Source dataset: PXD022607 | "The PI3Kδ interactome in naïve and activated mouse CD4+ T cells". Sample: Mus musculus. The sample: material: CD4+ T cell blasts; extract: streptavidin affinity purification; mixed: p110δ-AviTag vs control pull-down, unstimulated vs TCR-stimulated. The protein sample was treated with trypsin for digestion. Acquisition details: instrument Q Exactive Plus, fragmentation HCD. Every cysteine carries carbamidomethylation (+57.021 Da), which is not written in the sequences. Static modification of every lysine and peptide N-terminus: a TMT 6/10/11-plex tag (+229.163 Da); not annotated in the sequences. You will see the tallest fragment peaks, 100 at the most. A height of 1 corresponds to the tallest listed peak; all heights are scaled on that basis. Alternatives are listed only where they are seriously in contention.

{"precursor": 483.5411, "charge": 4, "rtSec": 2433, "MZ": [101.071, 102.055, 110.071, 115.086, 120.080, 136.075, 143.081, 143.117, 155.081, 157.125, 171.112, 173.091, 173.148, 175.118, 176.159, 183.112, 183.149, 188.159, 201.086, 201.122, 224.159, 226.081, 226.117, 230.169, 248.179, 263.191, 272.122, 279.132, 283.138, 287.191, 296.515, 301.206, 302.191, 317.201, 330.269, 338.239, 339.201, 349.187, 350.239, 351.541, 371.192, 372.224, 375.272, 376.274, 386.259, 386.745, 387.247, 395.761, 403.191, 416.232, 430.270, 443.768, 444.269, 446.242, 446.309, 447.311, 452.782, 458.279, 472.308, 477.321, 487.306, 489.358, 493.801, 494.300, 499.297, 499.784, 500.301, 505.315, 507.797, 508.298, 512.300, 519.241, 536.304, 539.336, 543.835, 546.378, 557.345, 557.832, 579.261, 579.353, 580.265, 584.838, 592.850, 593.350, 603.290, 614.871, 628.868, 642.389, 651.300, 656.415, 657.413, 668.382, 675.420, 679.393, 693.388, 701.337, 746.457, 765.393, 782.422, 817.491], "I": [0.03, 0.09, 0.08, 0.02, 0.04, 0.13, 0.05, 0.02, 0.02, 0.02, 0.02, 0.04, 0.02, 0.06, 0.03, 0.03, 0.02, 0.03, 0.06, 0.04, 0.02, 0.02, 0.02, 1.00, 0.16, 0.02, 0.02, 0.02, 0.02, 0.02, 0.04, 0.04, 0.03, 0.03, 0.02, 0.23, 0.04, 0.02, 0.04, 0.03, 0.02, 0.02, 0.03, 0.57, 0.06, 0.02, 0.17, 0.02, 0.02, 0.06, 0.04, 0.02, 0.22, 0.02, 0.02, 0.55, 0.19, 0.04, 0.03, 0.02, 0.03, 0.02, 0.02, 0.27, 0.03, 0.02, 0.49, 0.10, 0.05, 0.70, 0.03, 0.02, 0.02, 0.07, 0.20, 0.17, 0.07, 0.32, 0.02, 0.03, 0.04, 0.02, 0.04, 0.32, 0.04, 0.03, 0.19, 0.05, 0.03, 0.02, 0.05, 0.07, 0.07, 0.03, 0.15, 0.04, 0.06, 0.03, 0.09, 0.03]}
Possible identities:
1) ADKNQVAAEVAK - 0.99
Elemental formula: C76[13C]12H150N19[15N]3O25
Monoisotopic mass: 1930.1456 Da
Precursor error: -5.3 ppm
Explained intensity: 58%
Precursor neutral mass: 1930.135 Da
Assigned peaks: 376.274: y1+ | 447.311: y2+ | 224.159: y2++ | 546.378: y3+ | 675.420: y4+ | 746.457: y5+ | 817.491: y6+ | 301.206: b1+ | 416.232: b2+ | 387.247: b3++ | 444.269: b4++ | 508.298: b5++ | 557.832: b6++ | 593.350: b7++ | 628.868: b8++ | 693.388: b9++ | 657.413: y4-H2O+ | 499.297: b5-H2O++ | 499.784: b5-NH3++ | 584.838: b7-NH3++ | 115.086: internal-AA-CO | 143.081: internal-AA | 143.117: internal-VA-CO | 171.112: internal-VA | 173.091: internal-AE-CO | 201.086: internal-AE | 272.122: internal-AAE | 371.192: internal-VAAE | 472.308: internal-KN | 101.071: imm Q | 102.055: imm E | 230.169: intact tag